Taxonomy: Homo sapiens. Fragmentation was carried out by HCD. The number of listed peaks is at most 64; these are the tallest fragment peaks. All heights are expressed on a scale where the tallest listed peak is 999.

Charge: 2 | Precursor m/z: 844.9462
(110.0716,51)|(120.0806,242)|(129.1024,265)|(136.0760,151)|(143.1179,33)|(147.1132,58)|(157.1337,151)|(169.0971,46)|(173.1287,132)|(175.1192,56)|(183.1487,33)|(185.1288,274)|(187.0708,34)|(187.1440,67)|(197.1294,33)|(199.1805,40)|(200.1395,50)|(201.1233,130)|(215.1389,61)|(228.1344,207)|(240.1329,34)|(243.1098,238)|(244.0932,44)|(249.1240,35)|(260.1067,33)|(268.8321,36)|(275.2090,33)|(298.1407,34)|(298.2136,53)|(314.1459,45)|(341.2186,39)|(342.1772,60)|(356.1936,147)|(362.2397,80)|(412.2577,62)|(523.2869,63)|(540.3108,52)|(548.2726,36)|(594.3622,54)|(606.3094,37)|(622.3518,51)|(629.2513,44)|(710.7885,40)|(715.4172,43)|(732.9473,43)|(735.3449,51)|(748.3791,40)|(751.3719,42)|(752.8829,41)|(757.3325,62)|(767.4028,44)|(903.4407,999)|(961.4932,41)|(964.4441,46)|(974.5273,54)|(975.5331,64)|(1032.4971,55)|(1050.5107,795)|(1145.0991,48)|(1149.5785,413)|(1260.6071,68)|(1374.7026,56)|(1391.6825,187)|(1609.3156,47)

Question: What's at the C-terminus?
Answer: Lysine, K.

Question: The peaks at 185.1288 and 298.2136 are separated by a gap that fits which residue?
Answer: The step is 113.0848; leucine or isoleucine (L/I) has residue mass 113.0841 and matches it.

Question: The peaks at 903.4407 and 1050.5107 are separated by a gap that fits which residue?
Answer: Gap: 147.0700 | Match: phenylalanine (F) | Residue mass: 147.0684

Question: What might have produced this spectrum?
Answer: ALINQVFPAEEDSKK
Assignment confidence: very strong
Other possibilities: n/a

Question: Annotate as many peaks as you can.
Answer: 147.1132 = y(1), 275.2090 = y(2), 362.2397 = y(3), 606.3094 = y(5), 735.3449 = y(6), 903.4407 = y(8), 1050.5107 = y(9), 1149.5785 = y(10), 1391.6825 = y(12), 752.8829 = y(13)(2+), 185.1288 = b(2), 298.2136 = b(3), 412.2577 = b(4), 540.3108 = b(5), 129.1024 = y(1)-18, 1032.4971 = y(9)-18, 1260.6071 = y(11)-17, 523.2869 = b(5)-17, 622.3518 = b(6)-17, 157.1337 = a(2), 169.0971 = int PA, 200.1395 = int IN-28, 228.1344 = int IN, 243.1098 = int NQ, 298.1407 = int PAE, 341.2186 = int LIN, 342.1772 = int NQV, 356.1936 = int INQ, 120.0806 = imm. F

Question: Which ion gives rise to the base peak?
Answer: The peak at m/z 903.4407 is the ion y(8), which here means the last 8 residues (PAEEDSKK), charge 1+.

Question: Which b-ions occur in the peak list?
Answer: b2, b3, b4 and b5.